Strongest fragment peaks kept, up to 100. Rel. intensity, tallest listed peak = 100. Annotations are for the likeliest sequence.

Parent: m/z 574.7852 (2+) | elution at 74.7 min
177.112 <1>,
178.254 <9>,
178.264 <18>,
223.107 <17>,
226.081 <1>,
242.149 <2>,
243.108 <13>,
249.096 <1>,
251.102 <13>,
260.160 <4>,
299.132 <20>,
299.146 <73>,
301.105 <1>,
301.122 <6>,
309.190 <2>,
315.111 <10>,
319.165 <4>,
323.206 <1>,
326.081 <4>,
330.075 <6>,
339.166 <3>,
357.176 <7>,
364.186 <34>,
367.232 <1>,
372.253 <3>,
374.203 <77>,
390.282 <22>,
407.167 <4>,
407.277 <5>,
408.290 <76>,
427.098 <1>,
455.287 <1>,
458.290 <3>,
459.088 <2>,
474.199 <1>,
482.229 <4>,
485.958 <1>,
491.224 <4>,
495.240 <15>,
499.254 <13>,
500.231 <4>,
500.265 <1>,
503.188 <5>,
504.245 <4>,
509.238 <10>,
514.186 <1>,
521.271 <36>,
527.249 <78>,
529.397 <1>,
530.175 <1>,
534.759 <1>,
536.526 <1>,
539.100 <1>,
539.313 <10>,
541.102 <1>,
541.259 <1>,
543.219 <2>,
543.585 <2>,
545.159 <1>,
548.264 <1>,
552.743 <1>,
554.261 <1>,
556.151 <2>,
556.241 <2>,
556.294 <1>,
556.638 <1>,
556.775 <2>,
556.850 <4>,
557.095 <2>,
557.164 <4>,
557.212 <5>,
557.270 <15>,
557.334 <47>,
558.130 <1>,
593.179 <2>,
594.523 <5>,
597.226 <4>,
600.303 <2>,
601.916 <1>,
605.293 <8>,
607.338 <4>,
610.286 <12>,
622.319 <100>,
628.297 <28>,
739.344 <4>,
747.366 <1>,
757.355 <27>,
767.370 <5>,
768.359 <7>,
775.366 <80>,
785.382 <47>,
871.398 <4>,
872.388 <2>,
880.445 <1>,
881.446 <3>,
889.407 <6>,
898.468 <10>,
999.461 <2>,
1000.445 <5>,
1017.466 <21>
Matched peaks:
260.160 y2
374.203 y3
521.271 y4
622.319 y5
785.382 y6
898.468 y7
251.102 b2
364.186 b3
527.249 b4
628.297 b5
775.366 b6
889.407 b7
1017.466 b8
242.149 y2-H2O
357.176 y3-NH3
504.245 y4-NH3
605.293 y5-NH3
767.370 y6-H2O
768.359 y6-NH3
881.446 y7-NH3
509.238 b4-H2O
610.286 b5-H2O
757.355 b6-H2O
871.398 b7-H2O
872.388 b7-NH3
999.461 b8-H2O
1000.445 b8-NH3
223.107 a2
499.254 a4
600.303 a5
747.366 a6
243.108 int. NQ
491.224 int. TFNQ
Possible sequences:
1. SYIYTFNQL [99%]
PTMs: none; Calculated mass: 1147.5550 Da; Precursor mass error: +0.8 ppm; Bonds covered: 7 of 8; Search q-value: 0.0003; Organism: Homo sapiens; Stretches of unproven order: S1-Y2

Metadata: Biological source: Homo sapiens. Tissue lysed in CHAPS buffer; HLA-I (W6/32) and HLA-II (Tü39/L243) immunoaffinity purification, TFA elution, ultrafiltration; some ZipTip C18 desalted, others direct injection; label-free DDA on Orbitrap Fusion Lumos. Protease digestion: not performed. Fragmentation was carried out by CID, with Orbitrap Fusion Lumos as the instrument.